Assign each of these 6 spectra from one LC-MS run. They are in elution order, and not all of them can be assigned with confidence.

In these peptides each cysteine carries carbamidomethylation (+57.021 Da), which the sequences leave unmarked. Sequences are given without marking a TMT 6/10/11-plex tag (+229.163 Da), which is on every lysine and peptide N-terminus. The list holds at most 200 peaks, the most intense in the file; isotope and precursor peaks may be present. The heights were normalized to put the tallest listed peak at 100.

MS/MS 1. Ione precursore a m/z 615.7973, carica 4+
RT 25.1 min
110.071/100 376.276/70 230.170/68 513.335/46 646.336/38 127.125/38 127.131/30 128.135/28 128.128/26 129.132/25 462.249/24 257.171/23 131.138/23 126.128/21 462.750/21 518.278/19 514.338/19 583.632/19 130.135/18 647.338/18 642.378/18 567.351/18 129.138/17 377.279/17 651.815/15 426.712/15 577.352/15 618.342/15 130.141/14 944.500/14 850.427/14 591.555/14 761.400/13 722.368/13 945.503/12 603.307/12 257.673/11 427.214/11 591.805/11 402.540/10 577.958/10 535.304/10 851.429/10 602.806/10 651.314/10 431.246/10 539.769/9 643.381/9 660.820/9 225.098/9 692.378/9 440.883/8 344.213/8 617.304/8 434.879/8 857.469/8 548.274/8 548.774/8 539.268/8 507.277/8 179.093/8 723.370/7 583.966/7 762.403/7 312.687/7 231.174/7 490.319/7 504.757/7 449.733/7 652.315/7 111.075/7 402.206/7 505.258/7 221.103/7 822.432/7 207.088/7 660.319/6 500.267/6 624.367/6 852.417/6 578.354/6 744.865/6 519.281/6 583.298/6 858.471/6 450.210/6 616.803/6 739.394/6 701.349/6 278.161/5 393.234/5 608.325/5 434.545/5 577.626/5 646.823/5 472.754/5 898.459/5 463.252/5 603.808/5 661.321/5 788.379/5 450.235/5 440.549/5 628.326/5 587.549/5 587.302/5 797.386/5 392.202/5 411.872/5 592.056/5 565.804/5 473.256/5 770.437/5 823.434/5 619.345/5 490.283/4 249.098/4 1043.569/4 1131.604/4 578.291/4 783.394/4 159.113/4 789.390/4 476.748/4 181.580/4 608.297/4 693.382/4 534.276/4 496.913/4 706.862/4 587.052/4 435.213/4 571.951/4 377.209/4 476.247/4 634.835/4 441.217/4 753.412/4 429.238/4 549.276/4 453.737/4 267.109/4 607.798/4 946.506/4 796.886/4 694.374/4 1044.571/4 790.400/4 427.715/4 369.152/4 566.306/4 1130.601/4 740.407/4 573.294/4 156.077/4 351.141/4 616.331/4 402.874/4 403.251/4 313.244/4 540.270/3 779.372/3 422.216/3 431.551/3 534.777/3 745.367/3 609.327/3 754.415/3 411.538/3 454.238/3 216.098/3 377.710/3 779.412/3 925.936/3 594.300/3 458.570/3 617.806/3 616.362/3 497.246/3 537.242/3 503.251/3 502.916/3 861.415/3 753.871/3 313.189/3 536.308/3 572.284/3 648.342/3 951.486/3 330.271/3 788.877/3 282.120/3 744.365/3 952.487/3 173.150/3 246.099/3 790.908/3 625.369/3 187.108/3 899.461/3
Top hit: NSSQHS(ph)VGSHSVSSQEHK (0.99)
PTMs: phosphorylation on S6
Error: +0.2 ppm
Explained intensity: 60%
Bonds covered: 13 of 17
From protein: Uncharacterized protein (PF3D7_0702500, Q8IC42)
Neutral mass: 2459.160 Da
What each peak is:
110.071,imm. H
111.075,imm. H M+1
126.128,tag reporter
127.125,tag reporter
127.131,tag reporter
128.128,tag reporter
128.135,tag reporter
129.132,tag reporter
129.138,tag reporter
130.135,tag reporter
130.141,tag reporter
131.138,tag reporter
159.113,int SV-CO
187.108,int SV
207.088,int SH-H2O
216.098,int SQ
225.098,int SH
230.170,tag ion
231.174,tag ion M+1
249.098,int EH-H2O
257.171,y2++
257.673,y2++ M+1
267.109,int EH
282.120,int GSH
312.687,y3-H2O++
313.189,y3-H2O++ M+1
344.213,b1
369.152,int GSHS
376.276,y1
377.209,y4-NH3++
377.279,y1 M+1
377.710,y4-NH3++ M+1
392.202,b5++
403.251,a2
426.712,b6-H3PO4++
427.214,b6-H3PO4++ M+1
427.715,b6-H3PO4++ M+2
429.238,y5++
431.246,b2
472.754,y6++
473.256,y6++ M+1
476.247,b7-H3PO4++
476.748,b7-H3PO4++ M+1
490.283,a3
500.267,b3-H2O
504.757,b8-H3PO4++
505.258,b8-H3PO4++ M+1
513.335,y2
514.338,y2 M+1
518.278,b3
519.281,b3 M+1
548.274,b9-H3PO4++
548.774,b9-H3PO4++ M+1
549.276,b9-H3PO4++ M+2
565.804,y8++
566.306,y8++ M+1
618.342,a4
619.345,a4 M+1
624.367,y3-H2O
625.369,y3-H2O M+1
628.326,b4-H2O
642.378,y3
643.381,y3 M+1
646.336,b4
647.338,b4 M+1
648.342,b4 M+2
660.319,b11-H3PO4++
660.820,b11-H3PO4++ M+1
661.321,b11-H3PO4++ M+2
753.412,y4-NH3
754.415,y4-NH3 M+1
770.437,y4
783.394,b5
796.886,b14-H3PO4++
797.386,b14-H3PO4++ M+1
852.417,b6-H3PO4
857.469,y5
858.471,y5 M+1
944.500,y6
945.503,y6 M+1
946.506,y6 M+2
951.486,b7-H3PO4
952.487,b7-H3PO4 M+1
1043.569,y7
1044.571,y7 M+1
1130.601,y8
1131.604,y8 M+1

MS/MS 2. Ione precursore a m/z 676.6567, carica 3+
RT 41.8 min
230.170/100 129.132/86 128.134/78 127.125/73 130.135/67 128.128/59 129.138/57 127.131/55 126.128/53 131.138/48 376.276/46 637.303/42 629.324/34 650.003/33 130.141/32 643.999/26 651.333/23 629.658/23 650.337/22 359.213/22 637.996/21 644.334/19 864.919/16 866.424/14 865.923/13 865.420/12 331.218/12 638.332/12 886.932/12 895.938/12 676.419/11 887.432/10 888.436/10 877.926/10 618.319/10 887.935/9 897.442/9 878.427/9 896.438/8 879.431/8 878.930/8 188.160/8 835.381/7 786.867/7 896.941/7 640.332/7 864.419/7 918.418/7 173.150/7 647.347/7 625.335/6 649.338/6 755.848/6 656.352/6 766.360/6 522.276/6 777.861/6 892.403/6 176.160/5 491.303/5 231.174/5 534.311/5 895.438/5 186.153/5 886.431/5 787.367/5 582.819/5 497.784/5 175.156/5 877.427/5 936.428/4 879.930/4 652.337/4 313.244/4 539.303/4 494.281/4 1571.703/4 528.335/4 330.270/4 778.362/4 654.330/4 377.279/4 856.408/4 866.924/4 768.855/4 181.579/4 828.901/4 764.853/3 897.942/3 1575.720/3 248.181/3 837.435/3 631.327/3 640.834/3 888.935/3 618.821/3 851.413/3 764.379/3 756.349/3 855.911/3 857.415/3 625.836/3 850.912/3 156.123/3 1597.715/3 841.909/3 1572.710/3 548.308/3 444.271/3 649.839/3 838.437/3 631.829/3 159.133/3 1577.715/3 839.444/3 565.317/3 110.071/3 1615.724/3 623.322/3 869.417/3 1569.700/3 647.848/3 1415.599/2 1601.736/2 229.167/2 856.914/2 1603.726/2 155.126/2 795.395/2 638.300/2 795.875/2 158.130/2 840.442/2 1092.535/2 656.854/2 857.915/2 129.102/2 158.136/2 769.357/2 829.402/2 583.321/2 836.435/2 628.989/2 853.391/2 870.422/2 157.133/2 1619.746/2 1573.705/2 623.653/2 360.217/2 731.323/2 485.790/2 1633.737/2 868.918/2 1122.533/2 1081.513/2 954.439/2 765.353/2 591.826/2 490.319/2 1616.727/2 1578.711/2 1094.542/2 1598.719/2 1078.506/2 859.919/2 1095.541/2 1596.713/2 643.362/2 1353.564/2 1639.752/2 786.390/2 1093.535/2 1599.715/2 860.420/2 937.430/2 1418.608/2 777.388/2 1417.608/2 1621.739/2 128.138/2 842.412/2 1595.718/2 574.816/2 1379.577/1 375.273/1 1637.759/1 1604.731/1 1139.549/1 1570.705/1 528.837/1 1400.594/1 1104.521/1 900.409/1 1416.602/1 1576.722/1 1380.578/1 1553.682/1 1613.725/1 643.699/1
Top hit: EYDKT(ph)SDCDK (0.85); or EYDKTS(ph)DCDK (0.15)
PTMs: phosphorylation on T5
Error: -2.2 ppm
Explained intensity: 59%
Bonds covered: 9 of 9
From protein: Uncharacterized protein (PF3D7_1362700, C0H5K2)
Neutral mass: 2026.948 Da
What each peak is under the best match:
126.128,tag reporter
127.125,tag reporter
127.131,tag reporter
128.128,tag reporter
128.134,tag reporter
128.138,tag reporter
129.132,tag reporter
129.138,tag reporter
130.135,tag reporter
130.141,tag reporter
131.138,tag reporter
230.170,tag ion
231.174,tag ion M+1
331.218,a1
359.213,b1
360.217,b1 M+1
376.276,y1
377.279,y1 M+1
491.303,y2
494.281,a2
497.784,b4++
522.276,b2
539.303,b5-H3PO4++
582.819,b6-H3PO4++
583.321,b6-H3PO4++ M+1
637.303,b3
640.332,b7-H3PO4++
640.834,b7-H3PO4++ M+1
643.999,prec-H3PO4+++
644.334,prec-H3PO4+++ M+1
647.347,y7-H3PO4++
647.848,y7-H3PO4++ M+1
651.333,y3
652.337,y3 M+1
766.360,y4
777.861,b9-H3PO4++
778.362,b9-H3PO4++ M+1
786.390,y9-H3PO4++
835.381,y9++
853.391,y5
936.428,y6-H3PO4
937.430,y6-H3PO4 M+1

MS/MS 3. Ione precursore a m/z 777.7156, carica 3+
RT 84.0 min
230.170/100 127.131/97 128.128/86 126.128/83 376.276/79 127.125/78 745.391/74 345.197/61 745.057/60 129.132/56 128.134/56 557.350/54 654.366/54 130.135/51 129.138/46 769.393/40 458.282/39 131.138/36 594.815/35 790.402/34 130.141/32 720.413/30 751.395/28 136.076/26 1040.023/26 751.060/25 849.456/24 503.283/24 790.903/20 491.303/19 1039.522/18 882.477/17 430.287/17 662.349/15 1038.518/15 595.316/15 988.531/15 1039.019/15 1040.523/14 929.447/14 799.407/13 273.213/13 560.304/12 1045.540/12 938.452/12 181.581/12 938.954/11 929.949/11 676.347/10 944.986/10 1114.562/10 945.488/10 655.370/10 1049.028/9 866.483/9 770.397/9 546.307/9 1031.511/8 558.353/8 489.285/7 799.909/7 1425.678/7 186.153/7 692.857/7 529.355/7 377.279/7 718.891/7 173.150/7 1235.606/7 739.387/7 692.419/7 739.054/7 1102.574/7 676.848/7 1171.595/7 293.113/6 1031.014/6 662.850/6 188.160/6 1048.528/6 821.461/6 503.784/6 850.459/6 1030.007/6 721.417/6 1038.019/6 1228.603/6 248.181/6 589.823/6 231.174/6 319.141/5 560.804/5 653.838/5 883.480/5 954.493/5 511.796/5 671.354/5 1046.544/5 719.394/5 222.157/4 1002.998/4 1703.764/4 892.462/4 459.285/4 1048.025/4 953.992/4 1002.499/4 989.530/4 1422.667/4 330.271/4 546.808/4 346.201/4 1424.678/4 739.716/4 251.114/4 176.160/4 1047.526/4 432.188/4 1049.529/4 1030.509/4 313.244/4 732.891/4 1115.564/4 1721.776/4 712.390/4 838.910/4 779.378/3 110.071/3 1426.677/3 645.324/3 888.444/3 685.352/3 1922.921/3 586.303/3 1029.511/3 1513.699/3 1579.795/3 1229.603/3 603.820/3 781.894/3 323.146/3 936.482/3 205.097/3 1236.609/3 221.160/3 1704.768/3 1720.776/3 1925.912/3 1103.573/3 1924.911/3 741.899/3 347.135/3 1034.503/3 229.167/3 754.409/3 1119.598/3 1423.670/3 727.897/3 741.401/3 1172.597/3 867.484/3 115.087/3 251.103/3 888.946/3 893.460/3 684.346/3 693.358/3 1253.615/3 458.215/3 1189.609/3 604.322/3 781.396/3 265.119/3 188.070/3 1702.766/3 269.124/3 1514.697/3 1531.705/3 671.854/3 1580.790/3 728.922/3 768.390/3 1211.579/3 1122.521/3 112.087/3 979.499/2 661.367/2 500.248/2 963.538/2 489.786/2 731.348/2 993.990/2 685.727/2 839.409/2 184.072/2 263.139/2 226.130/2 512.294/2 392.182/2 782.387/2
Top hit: DIVYERNS(ph)YIDYDK (0.99)
PTMs: phosphorylation on S8
Error: +0.5 ppm
Explained intensity: 72%
Bonds covered: 13 of 13
From protein: RNA-binding protein, putative (PF3D7_1110400, Q8IIQ7)
Neutral mass: 2330.125 Da
What each peak is:
112.087,imm. R-NH3
126.128,tag reporter
127.125,tag reporter
127.131,tag reporter
128.128,tag reporter
128.134,tag reporter
129.132,tag reporter
129.138,tag reporter
130.135,tag reporter
130.141,tag reporter
131.138,tag reporter
136.076,imm. Y
230.170,tag ion
231.174,tag ion M+1
263.139,int VY
265.119,int YE-CO
293.113,int YE
345.197,b1
346.201,b1 M+1
376.276,y1
377.279,y1 M+1
392.182,int VYE
430.287,a2
458.282,b2
459.285,b2 M+1
491.303,y2
503.283,b6++
503.784,b6++ M+1
529.355,a3
557.350,b3
558.353,b3 M+1
560.304,b7++
560.804,b7++ M+1
594.815,b8-H3PO4++
595.316,b8-H3PO4++ M+1
654.366,y3
655.370,y3 M+1
676.347,b9-H3PO4++
676.848,b9-H3PO4++ M+1
692.419,a4
692.857,y9-H3PO4++
693.358,y9-H3PO4++ M+1
720.413,b4
721.417,b4 M+1
732.891,b10-H3PO4++
745.057,prec-H3PO4+++
745.391,prec-H3PO4+++ M+1
769.393,y4
770.397,y4 M+1
790.402,b11-H3PO4++
790.903,b11-H3PO4++ M+1
821.461,a5
838.910,y11-H3PO4++
839.409,y11-H3PO4++ M+1
849.456,b5
850.459,b5 M+1
882.477,y5
883.480,y5 M+1
888.444,y12-H3PO4++
888.946,y12-H3PO4++ M+1
929.447,b13-H3PO4++
929.949,b13-H3PO4++ M+1
944.986,y13-H3PO4++
945.488,y13-H3PO4++ M+1
988.531,b6-NH3
989.530,b6-NH3 M+1
1045.540,y6
1046.544,y6 M+1
1102.574,b7-NH3
1103.573,b7-NH3 M+1
1114.562,y7-H3PO4
1115.564,y7-H3PO4 M+1
1119.598,b7
1228.603,y8-H3PO4
1229.603,y8-H3PO4 M+1
1579.795,b11-H3PO4
1580.790,b11-H3PO4 M+1

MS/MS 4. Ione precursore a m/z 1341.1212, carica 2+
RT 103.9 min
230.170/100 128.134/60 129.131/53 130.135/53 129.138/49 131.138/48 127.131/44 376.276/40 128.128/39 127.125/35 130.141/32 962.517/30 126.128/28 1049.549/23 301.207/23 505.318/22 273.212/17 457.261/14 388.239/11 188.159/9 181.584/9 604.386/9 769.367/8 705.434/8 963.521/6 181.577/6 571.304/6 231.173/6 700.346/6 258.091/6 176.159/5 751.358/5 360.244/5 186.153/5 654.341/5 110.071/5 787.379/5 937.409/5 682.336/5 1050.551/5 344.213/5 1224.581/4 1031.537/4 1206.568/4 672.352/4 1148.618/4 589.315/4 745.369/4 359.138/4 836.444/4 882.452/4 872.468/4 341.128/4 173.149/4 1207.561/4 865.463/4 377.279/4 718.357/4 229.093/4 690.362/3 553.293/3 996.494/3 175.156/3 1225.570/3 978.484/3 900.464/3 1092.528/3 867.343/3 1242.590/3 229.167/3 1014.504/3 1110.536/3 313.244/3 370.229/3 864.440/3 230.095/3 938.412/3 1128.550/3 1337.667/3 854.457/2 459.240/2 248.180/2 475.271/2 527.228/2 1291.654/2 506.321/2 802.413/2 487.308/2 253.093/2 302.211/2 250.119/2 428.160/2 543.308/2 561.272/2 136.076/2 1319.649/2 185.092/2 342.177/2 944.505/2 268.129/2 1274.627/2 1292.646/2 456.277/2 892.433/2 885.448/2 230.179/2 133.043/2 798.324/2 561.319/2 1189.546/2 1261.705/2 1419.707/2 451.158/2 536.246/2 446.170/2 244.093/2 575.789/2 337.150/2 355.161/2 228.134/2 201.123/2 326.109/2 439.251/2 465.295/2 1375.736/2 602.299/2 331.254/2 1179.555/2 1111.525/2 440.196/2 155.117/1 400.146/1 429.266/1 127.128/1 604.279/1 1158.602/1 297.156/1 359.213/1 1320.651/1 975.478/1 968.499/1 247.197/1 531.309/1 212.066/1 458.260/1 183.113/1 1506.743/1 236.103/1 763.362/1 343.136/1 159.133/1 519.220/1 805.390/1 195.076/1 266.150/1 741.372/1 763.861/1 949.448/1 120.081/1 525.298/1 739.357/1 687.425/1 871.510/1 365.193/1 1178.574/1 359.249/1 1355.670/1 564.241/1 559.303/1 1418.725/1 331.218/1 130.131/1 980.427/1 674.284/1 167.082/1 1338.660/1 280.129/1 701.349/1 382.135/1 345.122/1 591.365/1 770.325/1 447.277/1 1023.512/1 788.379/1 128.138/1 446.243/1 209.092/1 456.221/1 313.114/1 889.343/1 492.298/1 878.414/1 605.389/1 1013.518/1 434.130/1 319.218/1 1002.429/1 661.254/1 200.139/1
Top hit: ASSNES(ph)LNNNLVS(ph)PCTVEK (0.75); or ASS(ph)NESLNNNLVS(ph)PCTVEK (0.25)
From protein: Tyrosine kinase-like protein, putative (PF3D7_0623800, C6KT74)
Neutral mass: 2680.228 Da
What each peak is under the best match:
126.128,tag reporter
127.125,tag reporter
127.128,tag reporter
127.131,tag reporter
128.128,tag reporter
128.134,tag reporter
128.138,tag reporter
129.131,tag reporter
129.138,tag reporter
130.131,tag reporter
130.135,tag reporter
130.141,tag reporter
131.138,tag reporter
133.043,imm. C(cam)
183.113,int TV-H2O
200.139,int LN-CO
201.123,int TV
228.134,int LN
229.093,int NN
230.095,int PC-CO
230.170,tag ion
231.173,tag ion M+1
244.093,int NE
258.091,int PC
273.212,a1
301.207,b1
302.211,b1 M+1
341.128,int PCT-H2O
342.177,int LNN
343.136,int NNN
359.138,int PCT
359.249,y1-NH3
360.244,a2
370.229,b2-H2O
376.276,y1
377.279,y1 M+1
388.239,b2
447.277,a3
456.221,int LNNN
457.261,b3-H2O
458.260,b3-H2O M+1
475.271,b3
487.308,y2-H2O
505.318,y2
506.321,y2 M+1
561.319,a4
571.304,b4-H2O
589.315,b4
604.386,y3
605.389,y3 M+1
687.425,y4-H2O
690.362,a5
700.346,b5-H2O
701.349,b5-H2O M+1
705.434,y4
718.357,b5
787.379,b6-H3PO4
788.379,b6-H3PO4 M+1
865.463,y5
867.343,b6-H2O
900.464,b7-H3PO4
944.505,y6-H2O
962.517,y6
963.521,y6 M+1
980.427,b7-H2O
1014.504,b8-H3PO4
1031.537,y7-H3PO4
1128.550,b9-H3PO4
1242.590,b10-H3PO4
1355.670,b11-H3PO4

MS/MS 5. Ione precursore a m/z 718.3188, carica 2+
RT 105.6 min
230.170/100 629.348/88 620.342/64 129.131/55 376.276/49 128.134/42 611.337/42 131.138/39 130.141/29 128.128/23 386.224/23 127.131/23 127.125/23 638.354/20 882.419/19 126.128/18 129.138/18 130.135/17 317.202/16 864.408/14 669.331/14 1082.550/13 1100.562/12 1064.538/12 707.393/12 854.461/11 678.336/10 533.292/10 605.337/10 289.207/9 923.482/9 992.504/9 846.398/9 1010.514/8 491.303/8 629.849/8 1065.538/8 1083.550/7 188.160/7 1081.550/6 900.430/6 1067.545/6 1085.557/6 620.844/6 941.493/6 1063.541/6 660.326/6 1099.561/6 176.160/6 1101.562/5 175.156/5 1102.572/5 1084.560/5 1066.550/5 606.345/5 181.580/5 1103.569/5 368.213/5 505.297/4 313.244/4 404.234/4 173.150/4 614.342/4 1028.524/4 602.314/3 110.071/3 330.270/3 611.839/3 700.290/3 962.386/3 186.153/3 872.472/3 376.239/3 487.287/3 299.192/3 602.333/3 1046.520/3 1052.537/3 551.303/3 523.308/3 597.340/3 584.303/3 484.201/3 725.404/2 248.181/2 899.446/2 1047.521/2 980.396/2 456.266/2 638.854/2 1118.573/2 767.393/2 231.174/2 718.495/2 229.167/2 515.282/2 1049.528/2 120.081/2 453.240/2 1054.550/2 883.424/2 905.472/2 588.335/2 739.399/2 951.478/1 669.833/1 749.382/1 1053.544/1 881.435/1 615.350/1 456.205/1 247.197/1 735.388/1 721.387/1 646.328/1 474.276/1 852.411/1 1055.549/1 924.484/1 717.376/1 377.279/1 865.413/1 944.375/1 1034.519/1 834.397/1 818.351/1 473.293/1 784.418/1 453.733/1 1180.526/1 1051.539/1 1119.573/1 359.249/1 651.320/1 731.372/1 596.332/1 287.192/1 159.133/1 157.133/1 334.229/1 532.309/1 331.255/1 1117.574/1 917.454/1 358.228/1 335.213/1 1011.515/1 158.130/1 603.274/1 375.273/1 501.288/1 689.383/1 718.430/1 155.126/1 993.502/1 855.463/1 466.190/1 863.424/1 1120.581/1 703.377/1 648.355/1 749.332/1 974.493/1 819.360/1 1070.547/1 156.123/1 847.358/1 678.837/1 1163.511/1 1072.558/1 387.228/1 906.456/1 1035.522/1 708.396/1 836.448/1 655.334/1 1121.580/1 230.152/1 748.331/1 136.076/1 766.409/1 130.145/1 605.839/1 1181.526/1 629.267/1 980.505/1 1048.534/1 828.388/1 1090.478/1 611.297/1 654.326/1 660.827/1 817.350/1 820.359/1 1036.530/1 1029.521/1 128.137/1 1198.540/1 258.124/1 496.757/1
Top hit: SS(ph)FS(ph)FDK (0.70); or S(ph)SFS(ph)FDK (0.25)
From protein: Kelch domain-containing protein, putative (PF3D7_1468100, Q8IKF6)
Neutral mass: 1434.623 Da
What each peak is under the best match:
120.081,imm. F
126.128,tag reporter
127.125,tag reporter
127.131,tag reporter
128.128,tag reporter
128.134,tag reporter
128.137,tag reporter
129.131,tag reporter
129.138,tag reporter
130.135,tag reporter
130.141,tag reporter
130.145,tag reporter
131.138,tag reporter
230.170,tag ion
231.174,tag ion M+1
289.207,a1
317.202,b1
359.249,y1-NH3
376.276,y1
377.279,y1 M+1
386.224,b2-H3PO4
387.228,b2-H3PO4 M+1
456.205,a2
466.190,b2-H2O
473.293,y2-H2O
474.276,y2-NH3
484.201,b2
491.303,y2
533.292,b3-H3PO4
603.274,a3
669.331,prec-H3PO4++
669.833,prec-H3PO4++ M+1
700.290,b4-H3PO4
707.393,y4-H3PO4
708.396,y4-H3PO4 M+1
847.358,b5-H3PO4
854.461,y5-H3PO4
855.463,y5-H3PO4 M+1
962.386,b6-H3PO4

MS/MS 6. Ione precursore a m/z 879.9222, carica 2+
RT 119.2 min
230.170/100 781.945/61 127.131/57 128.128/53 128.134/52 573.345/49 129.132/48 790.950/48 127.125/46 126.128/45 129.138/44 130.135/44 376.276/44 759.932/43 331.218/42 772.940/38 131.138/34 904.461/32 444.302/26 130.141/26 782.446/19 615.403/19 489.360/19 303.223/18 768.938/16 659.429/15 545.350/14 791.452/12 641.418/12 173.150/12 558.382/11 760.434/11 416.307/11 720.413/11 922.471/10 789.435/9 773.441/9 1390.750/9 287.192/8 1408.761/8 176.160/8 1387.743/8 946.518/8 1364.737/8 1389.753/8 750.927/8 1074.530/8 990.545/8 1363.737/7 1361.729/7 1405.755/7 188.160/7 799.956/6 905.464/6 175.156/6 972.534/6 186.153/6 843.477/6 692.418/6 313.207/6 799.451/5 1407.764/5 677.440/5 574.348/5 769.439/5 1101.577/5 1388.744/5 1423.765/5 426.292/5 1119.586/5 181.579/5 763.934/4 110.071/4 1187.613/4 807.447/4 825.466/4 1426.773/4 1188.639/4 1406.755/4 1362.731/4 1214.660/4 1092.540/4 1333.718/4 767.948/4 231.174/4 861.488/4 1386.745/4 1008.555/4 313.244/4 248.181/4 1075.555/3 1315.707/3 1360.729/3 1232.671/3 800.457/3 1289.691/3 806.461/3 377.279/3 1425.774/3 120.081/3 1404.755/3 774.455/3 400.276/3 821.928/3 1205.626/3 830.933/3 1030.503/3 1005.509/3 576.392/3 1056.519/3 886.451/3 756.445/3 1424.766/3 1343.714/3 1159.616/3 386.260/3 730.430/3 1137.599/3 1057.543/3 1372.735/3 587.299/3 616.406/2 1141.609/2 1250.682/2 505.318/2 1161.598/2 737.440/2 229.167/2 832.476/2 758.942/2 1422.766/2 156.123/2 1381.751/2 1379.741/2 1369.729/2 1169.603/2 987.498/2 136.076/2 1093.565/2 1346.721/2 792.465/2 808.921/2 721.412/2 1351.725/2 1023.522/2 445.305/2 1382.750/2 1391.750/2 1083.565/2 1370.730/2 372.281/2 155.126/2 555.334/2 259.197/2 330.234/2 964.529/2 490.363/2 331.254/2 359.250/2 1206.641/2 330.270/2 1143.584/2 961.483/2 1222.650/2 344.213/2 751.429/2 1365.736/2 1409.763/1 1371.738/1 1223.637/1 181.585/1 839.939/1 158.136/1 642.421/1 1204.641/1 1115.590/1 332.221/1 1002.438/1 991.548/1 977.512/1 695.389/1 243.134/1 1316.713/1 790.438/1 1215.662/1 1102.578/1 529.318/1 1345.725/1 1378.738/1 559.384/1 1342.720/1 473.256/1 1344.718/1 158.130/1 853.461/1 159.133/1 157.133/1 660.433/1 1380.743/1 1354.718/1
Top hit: TLEFS(ph)DTS(ph)LK (0.75); or TLEFS(ph)DT(ph)SLK (0.20)
From protein: Uncharacterized protein (PF3D7_1359900, A0A5K1K916)
Neutral mass: 1757.830 Da
What each peak is under the best match:
120.081,imm. F
126.128,tag reporter
127.125,tag reporter
127.131,tag reporter
128.128,tag reporter
128.134,tag reporter
129.132,tag reporter
129.138,tag reporter
130.135,tag reporter
130.141,tag reporter
131.138,tag reporter
230.170,tag ion
231.174,tag ion M+1
303.223,a1
331.218,b1
332.221,b1 M+1
359.250,y1-NH3
376.276,y1
377.279,y1 M+1
416.307,a2
426.292,b2-H2O
444.302,b2
445.305,b2 M+1
489.360,y2
490.363,y2 M+1
545.350,a3
555.334,b3-H2O
558.382,y3-H3PO4
559.384,y3-H3PO4 M+1
573.345,b3
574.348,b3 M+1
659.429,y4-H3PO4
660.433,y4-H3PO4 M+1
692.418,a4
720.413,b4
721.412,b4 M+1
774.455,y5-H3PO4
789.435,b5-H3PO4
790.438,b5-H3PO4 M+1
830.933,prec-H3PO4++
904.461,b6-H3PO4
905.464,b6-H3PO4 M+1
1002.438,b6
1005.509,b7-H3PO4

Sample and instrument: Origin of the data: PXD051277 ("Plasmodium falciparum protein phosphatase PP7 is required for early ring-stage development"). Origin (species): Plasmodium falciparum 3D7. Conditions of this sample: strain: 3D7 DiCre PP7-HA:loxP; material: schizonts (saponin-lysed parasite pellet); medium: RPMI 1640 with Albumax II in human erythrocytes; extract: SMOAC phosphopeptide enrichment, basic reversed-phase fractionation; tmt channels: vehicle (DMSO) vs rapamycin-induced PP7 disruption, 5 each; fraction: fraction 4. Peptides were generated by digestion with trypsin. Instrument used: Orbitrap Eclipse. Fragmentation used: HCD.